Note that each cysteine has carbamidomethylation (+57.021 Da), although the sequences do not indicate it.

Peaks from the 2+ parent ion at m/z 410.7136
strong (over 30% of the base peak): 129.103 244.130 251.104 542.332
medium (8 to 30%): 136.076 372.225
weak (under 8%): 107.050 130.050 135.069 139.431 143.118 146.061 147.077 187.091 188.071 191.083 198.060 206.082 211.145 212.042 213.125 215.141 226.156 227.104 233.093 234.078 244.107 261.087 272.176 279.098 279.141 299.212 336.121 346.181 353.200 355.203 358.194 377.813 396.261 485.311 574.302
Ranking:
1. DYGLKPQ: high, 99%
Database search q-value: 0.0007
Neutral mass: 819.413 Da
Order not fixed by the main ion series: none
Marked peaks: y1-NH3 at 130.05, Imm-Y at 136.08, y1 at 147.08, internal KP at 226.16, y2-NH3 at 227.10, y2 at 244.13, a2 at 251.10, b2-H2O at 261.09, b2 at 279.10, b3 at 336.12, y6 2+ at 353.20, y3-NH3 at 355.20, y3 at 372.23, internal GLKP at 396.26, y4 at 485.31, y5 at 542.33

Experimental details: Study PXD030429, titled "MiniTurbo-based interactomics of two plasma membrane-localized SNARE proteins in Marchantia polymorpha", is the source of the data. Taxonomy: Marchantia polymorpha. Protein cleavage by trypsin. Mass spectrometer: Q Exactive. Fragmentation method: HCD.